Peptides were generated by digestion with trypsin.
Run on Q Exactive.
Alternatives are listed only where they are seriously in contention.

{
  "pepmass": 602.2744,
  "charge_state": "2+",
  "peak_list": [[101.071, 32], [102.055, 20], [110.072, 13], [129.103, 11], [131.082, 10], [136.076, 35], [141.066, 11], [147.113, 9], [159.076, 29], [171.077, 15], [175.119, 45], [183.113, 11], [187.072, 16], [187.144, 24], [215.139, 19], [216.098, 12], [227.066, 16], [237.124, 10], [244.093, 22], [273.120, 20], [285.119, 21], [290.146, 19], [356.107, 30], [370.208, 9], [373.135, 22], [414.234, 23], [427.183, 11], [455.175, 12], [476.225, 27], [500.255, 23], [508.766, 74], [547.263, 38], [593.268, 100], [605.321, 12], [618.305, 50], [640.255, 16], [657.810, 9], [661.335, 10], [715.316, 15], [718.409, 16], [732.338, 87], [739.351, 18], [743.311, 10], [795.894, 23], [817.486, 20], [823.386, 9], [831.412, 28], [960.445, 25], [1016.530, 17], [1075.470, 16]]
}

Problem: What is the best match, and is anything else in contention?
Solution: QDEVNAAWDR
Assignment confidence: almost certain, 99%

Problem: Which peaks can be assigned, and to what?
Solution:
* 101.071 = a1
* 102.055 = immonium E
* 175.119 = y1
* 216.098 = a2
* 227.066 = b2-NH3
* 244.093 = b2
* 273.120 = y2-NH3
* 290.146 = y2
* 356.107 = b3-NH3
* 373.135 = b3
* 455.175 = b4-NH3
* 476.225 = y3
* 547.263 = y4
* 593.268 = p-H2O++
* 618.305 = y5
* 640.255 = b6-NH3
* 715.316 = y6-NH3
* 732.338 = y6
* 831.412 = y7
* 960.445 = y8

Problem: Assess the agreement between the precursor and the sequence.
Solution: From the calculated m/z, 602.2731, an error of +2.2 ppm follows.

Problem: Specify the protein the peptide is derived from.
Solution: Spectrin alpha chain, erythrocytic 1 (Spta1, P08032), residues 237 to 246.

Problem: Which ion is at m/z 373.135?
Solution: m/z 373.135 is assigned as b3, that is, the first 3 residues (QDE), charge 1+.

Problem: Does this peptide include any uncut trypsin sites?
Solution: Missed sites: 0.